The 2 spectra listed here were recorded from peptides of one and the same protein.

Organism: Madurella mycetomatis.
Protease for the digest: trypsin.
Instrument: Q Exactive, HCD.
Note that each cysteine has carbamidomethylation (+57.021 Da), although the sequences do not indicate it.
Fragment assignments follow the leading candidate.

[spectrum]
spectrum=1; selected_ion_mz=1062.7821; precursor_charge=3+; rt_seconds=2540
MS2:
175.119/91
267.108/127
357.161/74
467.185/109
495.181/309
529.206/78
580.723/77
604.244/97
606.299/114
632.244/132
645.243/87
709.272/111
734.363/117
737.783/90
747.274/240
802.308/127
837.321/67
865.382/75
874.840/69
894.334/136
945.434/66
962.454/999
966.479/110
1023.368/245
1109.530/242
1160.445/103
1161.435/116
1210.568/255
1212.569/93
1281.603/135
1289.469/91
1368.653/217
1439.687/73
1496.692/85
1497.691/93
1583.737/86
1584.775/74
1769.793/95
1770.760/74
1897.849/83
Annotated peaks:
175.119,y1
606.299,y5
734.363,y6
962.454,y8
1109.530,y9
1210.568,y10
1281.603,y11
1368.653,y12
1439.687,y13
1496.692,y14
1583.737,y15
1769.793,y17
1897.849,y19
495.181,b4
632.244,b5
747.274,b6
894.334,b7
1023.368,b8
1160.445,b9
580.723,b9²⁺
1289.469,b10
645.243,b10²⁺
709.272,b12²⁺
737.783,b13²⁺
802.308,b14²⁺
945.434,y8-NH3
467.185,a4
604.244,a5
267.108,EH internal
357.161,PMQ internal
529.206,HDFE internal
1497.691,y14 M+1
Assignment: [Acetyl]-ADEHHDFEHEGAGESGASATFPMQCSALR
Estimated confidence: confident, 99%

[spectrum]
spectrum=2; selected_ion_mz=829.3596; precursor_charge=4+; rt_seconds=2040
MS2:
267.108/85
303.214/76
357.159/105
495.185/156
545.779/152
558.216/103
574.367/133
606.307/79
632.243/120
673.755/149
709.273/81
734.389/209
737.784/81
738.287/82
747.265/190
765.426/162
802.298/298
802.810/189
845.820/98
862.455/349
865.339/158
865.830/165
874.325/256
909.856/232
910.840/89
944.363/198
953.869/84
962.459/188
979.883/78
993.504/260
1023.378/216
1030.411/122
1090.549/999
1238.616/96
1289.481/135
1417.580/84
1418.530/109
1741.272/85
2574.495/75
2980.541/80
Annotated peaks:
303.214,y2
574.367,y5
862.455,y7
993.504,y8
1090.549,y9
545.779,y9²⁺
495.185,b4
632.243,b5
747.265,b6
1023.378,b8
1289.481,b10
673.755,b11²⁺
709.273,b12²⁺
737.784,b13²⁺
802.298,b14²⁺
845.820,b15²⁺
874.325,b16²⁺
909.856,b17²⁺
944.363,b18-H2O²⁺
979.883,b19-H2O²⁺
1030.411,b20-H2O²⁺
267.108,EH internal
357.159,PMQ internal
738.287,b13²⁺ M+1
Assignment: [Acetyl]-ADEHHDFEHEGAGESGASATFPMQCSALRK
Estimated confidence: confident, 99%

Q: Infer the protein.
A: Eukaryotic translation initiation factor 5A (MMYC01_200970, A0A175WEQ5).

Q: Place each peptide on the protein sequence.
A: ADEHHDFEHEGAGESGASATFPMQCSALR (2-30), ADEHHDFEHEGAGESGASATFPMQCSALRK (2-31).

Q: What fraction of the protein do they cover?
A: 19% of the sequence (30 out of 160 residues).